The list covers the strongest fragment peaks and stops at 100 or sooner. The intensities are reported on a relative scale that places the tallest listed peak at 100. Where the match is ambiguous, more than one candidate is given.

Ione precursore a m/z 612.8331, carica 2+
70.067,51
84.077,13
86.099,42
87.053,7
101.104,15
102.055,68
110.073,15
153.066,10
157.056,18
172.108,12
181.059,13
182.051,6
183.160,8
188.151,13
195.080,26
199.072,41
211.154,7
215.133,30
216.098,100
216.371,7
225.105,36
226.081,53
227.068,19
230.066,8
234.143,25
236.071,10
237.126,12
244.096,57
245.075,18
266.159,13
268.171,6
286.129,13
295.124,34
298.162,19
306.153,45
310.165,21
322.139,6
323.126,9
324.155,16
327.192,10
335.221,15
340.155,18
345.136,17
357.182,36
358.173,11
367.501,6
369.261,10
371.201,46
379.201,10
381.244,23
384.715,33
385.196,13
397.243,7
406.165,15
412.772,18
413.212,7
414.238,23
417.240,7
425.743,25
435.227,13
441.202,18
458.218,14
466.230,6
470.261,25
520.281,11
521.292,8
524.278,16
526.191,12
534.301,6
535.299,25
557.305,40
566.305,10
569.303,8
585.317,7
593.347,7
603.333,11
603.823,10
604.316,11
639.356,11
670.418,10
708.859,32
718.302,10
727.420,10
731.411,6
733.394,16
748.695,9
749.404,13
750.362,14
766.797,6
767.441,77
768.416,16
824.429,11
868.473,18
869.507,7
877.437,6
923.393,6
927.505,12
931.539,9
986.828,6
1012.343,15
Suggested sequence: NELTPISVHSK (prob. 0.99)
Chemical formula: C53H89N15O18; Monoisotopic mass: 1223.6510 Da; Intensity explained: 45%; Bond coverage: 7 of 10; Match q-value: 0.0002; Taxon: Apis mellifera; Specificity: one end was not made by the enzyme; Residues the ladder does not order: N1-E2, P5-I6, S10-K11
Labelled peaks: immonium P at 70.067; immonium L/I at 86.099; a1 at 87.053; immonium K at 101.104; immonium E at 102.055; immonium H at 110.073; a2 at 216.098; b2-H2O at 226.081; b2-NH3 at 227.068; y2 at 234.143; b2 at 244.096; y6-NH3²⁺ at 327.192; b3-NH3 at 340.155; b3 at 357.182; y3 at 371.201; internal PISV at 397.243; y8-H2O²⁺ at 425.743; b4-NH3 at 441.202; b4 at 458.218; y4 at 470.261; internal PISVH at 534.301; y5 at 557.305; parent-H2O²⁺ at 603.823; parent-NH3²⁺ at 604.316; y7-H2O at 749.404; y7 at 767.441; y8 at 868.473

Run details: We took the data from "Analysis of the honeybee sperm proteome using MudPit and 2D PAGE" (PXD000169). This one is from Apis mellifera. The sample: material: sperm; time: adult male, 2-3 weeks after emergence; method: MudPIT, strong cation exchange then C18, Agilent QTOF. The proteins had been digested by trypsin.